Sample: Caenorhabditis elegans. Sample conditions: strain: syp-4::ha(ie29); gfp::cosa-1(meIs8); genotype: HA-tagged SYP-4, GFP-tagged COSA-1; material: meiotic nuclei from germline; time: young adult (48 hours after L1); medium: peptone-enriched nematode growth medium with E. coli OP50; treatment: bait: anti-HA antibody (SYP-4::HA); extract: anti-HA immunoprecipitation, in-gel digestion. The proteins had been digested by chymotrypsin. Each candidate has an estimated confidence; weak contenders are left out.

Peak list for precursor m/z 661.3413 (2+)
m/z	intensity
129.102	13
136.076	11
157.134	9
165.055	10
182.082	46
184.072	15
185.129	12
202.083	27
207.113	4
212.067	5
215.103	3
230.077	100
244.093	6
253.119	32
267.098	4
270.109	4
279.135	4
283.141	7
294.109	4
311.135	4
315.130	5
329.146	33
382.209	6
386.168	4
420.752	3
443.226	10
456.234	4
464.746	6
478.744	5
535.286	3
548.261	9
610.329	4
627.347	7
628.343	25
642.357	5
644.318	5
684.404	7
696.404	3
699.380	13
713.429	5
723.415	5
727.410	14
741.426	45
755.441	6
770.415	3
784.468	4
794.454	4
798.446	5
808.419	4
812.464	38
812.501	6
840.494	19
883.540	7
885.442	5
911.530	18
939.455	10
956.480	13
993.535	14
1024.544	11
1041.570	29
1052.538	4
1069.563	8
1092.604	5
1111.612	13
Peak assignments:
immonium Y 136.076
internal AL-CO 157.134
y1 182.082
internal AL 185.129
a2 202.083
b2-H2O 212.067
internal DV 215.103
b2 230.077
internal QD 244.093
y2 253.119
b3-H2O 311.135
internal QDA 315.130
b3 329.146
b4 386.168
b8 2+ 443.226
b9 2+ 478.744
b10 2+ 535.286
b6 642.357
b7 770.415
y7 808.419
b8 885.442
b9-NH3 939.455
b9 956.480
y9 993.535
a10 1041.570
b10-NH3 1052.538
b10 1069.563
y10 1092.604
Proposed sequence: NDVGKKQDALAY, 99%
Modifications: none | Molecular formula: C57H92N16O20 | Mass error: +0.5 ppm | Share of listed intensity explained: 54% | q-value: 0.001 | From protein: Mitochondrial import receptor subunit tomm-70 (tomm-70, Q02335) | Residues: 130-141 | Protein's organism: Caenorhabditis elegans